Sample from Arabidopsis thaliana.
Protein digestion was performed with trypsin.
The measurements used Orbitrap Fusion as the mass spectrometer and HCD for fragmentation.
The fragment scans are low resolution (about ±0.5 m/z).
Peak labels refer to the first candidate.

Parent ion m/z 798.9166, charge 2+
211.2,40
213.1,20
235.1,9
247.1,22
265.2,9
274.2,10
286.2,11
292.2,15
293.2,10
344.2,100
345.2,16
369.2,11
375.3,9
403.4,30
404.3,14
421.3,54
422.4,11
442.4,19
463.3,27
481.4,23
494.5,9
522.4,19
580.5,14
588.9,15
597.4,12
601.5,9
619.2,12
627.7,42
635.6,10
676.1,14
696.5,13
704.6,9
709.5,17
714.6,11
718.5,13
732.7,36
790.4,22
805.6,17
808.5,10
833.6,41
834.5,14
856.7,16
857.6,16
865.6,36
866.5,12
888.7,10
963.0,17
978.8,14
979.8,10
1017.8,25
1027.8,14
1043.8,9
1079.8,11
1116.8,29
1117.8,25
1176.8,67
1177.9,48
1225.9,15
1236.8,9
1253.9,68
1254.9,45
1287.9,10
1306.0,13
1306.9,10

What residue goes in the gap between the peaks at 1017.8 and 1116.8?
Gap: 99.0 | Match: valine (V) | Residue mass: 99.1

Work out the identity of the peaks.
{"y2+": 247.1, "y3+": 344.2, "y4+": 481.4, "y5+": 580.5, "y6+": 709.5, "y7+": 808.5, "y8+": 865.6, "y9+": 978.8, "y10+": 1079.8, "y11+": 1176.8, "y12+": 1306.0, "b2+": 292.2, "b3+": 421.3, "b8+": 888.7, "b9+": 1017.8, "b10+": 1116.8, "b11+": 1253.9, "b11++": 627.7, "y4-H2O+": 463.3, "y12-H2O+": 1287.9, "b2-H2O+": 274.2, "b3-H2O+": 403.4, "b5-H2O+": 601.5, "b6-H2O+": 714.6, "b11-NH3+": 1236.8, "a6+": 704.6, "b6+ or b13++": 732.7, "precursor-H2O++": 790.4, "b3+ iso1": 422.4, "y8+ iso1": 866.5, "y9+ iso1": 979.8, "b10+ iso1": 1117.8, "y11+ iso1": 1177.9, "b11+ iso1": 1254.9, "y12+ iso1": 1306.9}

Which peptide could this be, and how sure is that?
KYEPTIGVEVHPLD (prob. 99%)

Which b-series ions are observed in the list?
b2, b3, b8, b9, b10 and b11.

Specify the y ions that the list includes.
y2, y3, y4, y5, y6, y7, y8, y9, y10, y11 and y12.

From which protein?
GTP-binding nuclear protein Ran-1 (RAN1, P41916), residues 41 to 54 (other genes whose proteins hold it: 5).